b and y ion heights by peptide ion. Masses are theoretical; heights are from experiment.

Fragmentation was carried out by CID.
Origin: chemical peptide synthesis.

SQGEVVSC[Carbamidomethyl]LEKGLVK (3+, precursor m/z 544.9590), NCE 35
180.136 1 y_3++
216.098 105 b_2
246.181 4 y_2
273.119 11 b_3
337.216 2 y_6++
359.265 5 y_3
393.758 5 y_7++
402.162 13 b_4
416.287 15 y_4
473.773 25 y_8++
501.230 14 b_5
517.289 86 y_9++
544.382 1 y_5
566.823 64 y_10++
600.299 12 b_6
609.295 8 b_11++
616.358 97 y_11++
637.806 14 b_12++
673.424 14 y_6
680.879 83 y_12++
687.331 21 b_7
694.348 7 b_13++
709.390 999 y_13++
743.882 20 b_14++
773.419 16 y_14++
786.508 3 y_7
847.361 3 b_8
946.539 2 y_8
960.445 3 b_9
1033.571 4 y_9
1089.488 1 b_10
1132.639 1 y_10
1217.583 1 b_11
1274.604 1 b_12
1360.750 1 y_12
1387.689 1 b_13

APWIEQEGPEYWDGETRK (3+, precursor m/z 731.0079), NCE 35
295.666 274 y_5++
303.214 13 y_2
353.180 64 y_6++
355.176 146 b_3
404.262 102 y_3
446.220 79 y_7++
468.261 92 b_4
527.751 112 y_8++
533.304 45 y_4
590.326 223 y_5
592.273 14 y_9++
597.303 97 b_5
640.799 60 y_10++
669.310 773 y_11++
705.353 371 y_6
725.362 4 b_6
733.831 12 y_12++
797.860 267 y_13++
854.404 164 b_7
862.382 999 y_14++
891.432 165 y_7
911.426 89 b_8
918.924 941 y_15++
1008.479 18 b_9
1022.955 30 b_17++
1054.495 49 y_8
1060.490 47 y_17++
1137.521 121 b_10
1183.538 14 y_9
1300.584 90 b_11
1337.612 16 y_11
1486.664 16 b_12
1601.691 54 b_13

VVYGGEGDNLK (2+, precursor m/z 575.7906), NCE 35
199.144 188 b_2
260.197 7 y_2
362.207 69 b_3
366.680 2 y_7++
374.240 22 y_3
395.190 1 y_8++
419.229 48 b_4
476.722 999 y_9++
489.267 12 y_4
526.256 49 y_10++
546.288 98 y_5
605.293 39 b_6
662.314 5 b_7
675.331 36 y_6
732.352 140 y_7
777.341 14 b_8
789.374 276 y_8
891.384 9 b_9
952.437 997 y_9
1004.468 28 b_10
1051.505 11 y_10